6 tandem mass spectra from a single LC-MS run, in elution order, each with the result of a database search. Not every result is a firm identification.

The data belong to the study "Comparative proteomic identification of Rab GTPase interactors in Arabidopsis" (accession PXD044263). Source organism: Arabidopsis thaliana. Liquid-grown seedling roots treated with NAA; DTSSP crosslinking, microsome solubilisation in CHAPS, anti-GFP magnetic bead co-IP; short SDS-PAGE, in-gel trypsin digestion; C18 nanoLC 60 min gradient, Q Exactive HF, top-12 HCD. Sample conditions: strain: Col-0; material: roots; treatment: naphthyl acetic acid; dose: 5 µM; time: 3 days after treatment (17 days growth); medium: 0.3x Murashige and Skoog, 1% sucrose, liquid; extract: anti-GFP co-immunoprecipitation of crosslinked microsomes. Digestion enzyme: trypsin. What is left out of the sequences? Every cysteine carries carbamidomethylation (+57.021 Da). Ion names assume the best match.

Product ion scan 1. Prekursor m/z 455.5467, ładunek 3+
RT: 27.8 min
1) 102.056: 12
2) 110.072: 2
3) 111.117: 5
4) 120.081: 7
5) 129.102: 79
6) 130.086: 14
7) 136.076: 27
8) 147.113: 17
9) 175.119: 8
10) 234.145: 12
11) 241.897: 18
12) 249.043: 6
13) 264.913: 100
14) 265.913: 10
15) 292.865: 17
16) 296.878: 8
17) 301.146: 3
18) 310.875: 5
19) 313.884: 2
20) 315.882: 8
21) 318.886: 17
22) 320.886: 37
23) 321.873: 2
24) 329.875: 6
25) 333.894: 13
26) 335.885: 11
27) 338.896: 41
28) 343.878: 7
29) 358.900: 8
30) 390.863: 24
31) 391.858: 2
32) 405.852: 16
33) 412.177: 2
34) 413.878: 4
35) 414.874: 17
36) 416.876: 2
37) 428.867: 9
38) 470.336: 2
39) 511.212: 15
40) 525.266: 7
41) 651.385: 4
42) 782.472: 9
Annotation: no assignments
Candidate sequences: no reliable match
Precursor neutral mass: 1363.618 Da

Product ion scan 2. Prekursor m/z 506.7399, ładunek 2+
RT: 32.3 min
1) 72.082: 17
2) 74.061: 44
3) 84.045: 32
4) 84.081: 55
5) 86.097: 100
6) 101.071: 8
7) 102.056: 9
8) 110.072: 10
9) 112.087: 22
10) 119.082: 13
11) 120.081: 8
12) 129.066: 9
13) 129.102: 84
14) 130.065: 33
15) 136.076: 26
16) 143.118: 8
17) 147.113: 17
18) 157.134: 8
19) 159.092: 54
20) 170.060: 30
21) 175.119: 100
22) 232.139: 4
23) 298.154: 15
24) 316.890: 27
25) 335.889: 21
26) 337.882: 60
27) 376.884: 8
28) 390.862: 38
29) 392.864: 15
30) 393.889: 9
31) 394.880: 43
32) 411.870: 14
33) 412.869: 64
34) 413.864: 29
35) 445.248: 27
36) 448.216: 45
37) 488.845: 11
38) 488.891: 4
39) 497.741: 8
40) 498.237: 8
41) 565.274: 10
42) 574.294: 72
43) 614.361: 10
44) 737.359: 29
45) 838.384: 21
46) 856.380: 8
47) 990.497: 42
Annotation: {"74.061": "Imm-T", "84.045": "Imm-E-H2O", "101.071": "a1", "102.056": "Imm-E", "112.087": "Imm-R-NH3", "120.081": "Imm-F", "175.119": "y1", "448.216": "y4", "497.741": "p-H2O²⁺"}
Candidate sequences:
1. QFTSTSGER | doubtful
Precursor neutral mass: 1011.465 Da

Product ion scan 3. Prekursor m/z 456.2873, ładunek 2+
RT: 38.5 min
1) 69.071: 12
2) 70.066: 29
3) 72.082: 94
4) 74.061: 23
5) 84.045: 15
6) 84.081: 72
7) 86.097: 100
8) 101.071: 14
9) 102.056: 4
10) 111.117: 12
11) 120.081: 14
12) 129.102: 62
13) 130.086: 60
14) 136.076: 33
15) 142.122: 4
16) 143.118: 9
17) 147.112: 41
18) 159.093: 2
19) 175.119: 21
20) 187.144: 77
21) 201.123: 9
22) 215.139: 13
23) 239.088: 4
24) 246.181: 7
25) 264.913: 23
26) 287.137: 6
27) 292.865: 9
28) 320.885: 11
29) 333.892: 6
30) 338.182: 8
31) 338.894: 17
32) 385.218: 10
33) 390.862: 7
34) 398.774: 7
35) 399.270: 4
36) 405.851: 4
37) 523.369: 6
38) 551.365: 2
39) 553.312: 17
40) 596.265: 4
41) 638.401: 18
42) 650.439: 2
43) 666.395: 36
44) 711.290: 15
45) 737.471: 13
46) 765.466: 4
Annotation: {"70.066": "Imm-P", "72.082": "Imm-V", "84.081": "Imm-K-NH3", "86.097": "Imm-L/I", "129.102": "y1-H2O", "130.086": "y1-NH3", "147.112": "y1", "201.123": "a2", "246.181": "y2", "385.218": "b3", "398.774": "y7²⁺", "553.312": "b5", "638.401": "a6", "666.395": "b6", "737.471": "a7", "765.466": "b7"}
Candidate sequences:
1. DLRPALVK | leaning
Precursor neutral mass: 910.560 Da

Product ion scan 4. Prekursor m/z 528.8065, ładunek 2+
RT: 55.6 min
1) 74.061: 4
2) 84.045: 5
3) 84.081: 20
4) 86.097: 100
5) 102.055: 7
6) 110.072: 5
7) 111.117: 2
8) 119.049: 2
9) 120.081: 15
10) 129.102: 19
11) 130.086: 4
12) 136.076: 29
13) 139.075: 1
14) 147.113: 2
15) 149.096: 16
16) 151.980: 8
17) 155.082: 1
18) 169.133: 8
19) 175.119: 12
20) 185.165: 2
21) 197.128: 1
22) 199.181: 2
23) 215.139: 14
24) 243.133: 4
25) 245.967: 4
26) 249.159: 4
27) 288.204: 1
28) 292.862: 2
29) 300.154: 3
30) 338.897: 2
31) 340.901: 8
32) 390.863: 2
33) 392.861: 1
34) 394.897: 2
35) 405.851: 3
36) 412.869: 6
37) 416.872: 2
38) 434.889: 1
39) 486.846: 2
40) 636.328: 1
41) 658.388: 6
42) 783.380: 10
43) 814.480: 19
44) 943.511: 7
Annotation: {"84.045": "Imm-E-H2O", "86.097": "Imm-L/I", "102.055": "Imm-E", "175.119": "y1", "215.139": "a2", "243.133": "b2", "288.204": "y2", "300.154": "b3", "658.388": "y5", "814.480": "y7", "943.511": "y8"}
Candidate sequences:
1. IEGVELQLR | leaning
Precursor neutral mass: 1055.598 Da

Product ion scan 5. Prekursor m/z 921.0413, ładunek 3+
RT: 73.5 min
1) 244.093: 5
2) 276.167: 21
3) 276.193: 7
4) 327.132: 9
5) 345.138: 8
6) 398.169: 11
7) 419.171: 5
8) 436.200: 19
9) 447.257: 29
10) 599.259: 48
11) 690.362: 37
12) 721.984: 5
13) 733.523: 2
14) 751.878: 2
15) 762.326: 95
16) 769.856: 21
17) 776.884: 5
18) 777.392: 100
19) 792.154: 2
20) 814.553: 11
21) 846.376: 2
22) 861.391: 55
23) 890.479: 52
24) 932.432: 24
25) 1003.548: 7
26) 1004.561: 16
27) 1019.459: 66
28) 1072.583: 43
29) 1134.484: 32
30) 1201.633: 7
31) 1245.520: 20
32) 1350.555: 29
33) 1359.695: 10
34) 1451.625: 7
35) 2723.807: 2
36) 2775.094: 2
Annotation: no assignments
Candidate sequences: no peptide assigned
Precursor neutral mass: 2760.102 Da

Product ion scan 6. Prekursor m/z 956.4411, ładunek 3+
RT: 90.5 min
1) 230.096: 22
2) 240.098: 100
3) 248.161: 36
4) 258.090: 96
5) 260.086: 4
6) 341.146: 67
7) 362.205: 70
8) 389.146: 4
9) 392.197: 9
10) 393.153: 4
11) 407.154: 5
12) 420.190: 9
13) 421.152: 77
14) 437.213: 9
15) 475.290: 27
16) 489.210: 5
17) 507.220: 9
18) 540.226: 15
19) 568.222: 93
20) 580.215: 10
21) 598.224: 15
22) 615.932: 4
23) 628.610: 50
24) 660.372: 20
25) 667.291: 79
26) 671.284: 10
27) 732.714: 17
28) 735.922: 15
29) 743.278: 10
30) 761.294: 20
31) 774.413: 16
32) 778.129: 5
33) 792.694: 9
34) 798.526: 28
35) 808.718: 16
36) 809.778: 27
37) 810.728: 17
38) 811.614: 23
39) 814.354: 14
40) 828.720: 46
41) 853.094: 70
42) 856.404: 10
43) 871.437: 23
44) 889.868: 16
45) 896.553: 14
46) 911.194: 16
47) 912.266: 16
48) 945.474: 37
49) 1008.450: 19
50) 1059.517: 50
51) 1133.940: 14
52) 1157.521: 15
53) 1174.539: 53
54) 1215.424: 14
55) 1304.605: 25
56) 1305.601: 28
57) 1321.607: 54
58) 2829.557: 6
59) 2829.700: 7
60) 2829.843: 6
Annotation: no assignments
Candidate sequences: none found
Precursor neutral mass: 2866.301 Da